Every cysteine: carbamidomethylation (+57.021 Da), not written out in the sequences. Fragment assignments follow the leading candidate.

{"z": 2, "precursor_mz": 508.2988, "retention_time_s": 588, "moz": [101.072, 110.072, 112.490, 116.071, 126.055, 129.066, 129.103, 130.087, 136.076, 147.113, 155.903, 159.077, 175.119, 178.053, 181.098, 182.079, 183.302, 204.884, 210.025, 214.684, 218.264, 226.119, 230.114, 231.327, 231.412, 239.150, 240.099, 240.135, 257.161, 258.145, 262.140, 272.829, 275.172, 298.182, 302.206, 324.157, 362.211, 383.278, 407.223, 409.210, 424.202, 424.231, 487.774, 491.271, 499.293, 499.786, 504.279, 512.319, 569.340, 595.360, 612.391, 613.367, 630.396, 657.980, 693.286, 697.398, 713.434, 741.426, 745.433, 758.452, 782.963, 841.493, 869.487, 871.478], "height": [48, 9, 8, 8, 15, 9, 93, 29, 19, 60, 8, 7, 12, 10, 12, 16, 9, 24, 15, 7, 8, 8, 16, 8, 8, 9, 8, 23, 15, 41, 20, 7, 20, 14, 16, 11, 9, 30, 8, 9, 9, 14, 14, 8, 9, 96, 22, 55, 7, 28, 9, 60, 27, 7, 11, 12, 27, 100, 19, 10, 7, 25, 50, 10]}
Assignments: [(101.072, "Imm-Q"), (129.103, "y1-H2O"), (130.087, "y1-NH3"), (147.113, "y1"), (230.114, "int(TQ)"), (257.161, "y2-H2O"), (258.145, "y2-NH3"), (275.172, "y2"), (298.182, "b5-H2O^2+"), (362.211, "b6-H2O^2+"), (383.278, "b3"), (499.293, "parent-H2O^2+"), (499.786, "parent-NH3^2+"), (504.279, "y4"), (512.319, "b4"), (595.360, "b5-H2O"), (613.367, "b5"), (713.434, "a6"), (741.426, "b6"), (841.493, "a7"), (869.487, "b7")]
Best candidate: RILETQQK
How sure: strong, 95%
Elemental formula: C43H78N14O14
Mass error: +0.8 ppm
Matched intensity: 63%
Bonds covered: 5 of 7
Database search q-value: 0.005

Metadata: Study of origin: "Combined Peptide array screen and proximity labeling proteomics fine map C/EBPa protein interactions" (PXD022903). Organism: Homo sapiens. Conditions of this sample: strain: NB4; material: cells; extract: neutravidin pulldown of biotinylated proteins; method: BioID, label-free DDA, Q Exactive HF-X. Proteolysis was carried out with trypsin. These are HCD spectra.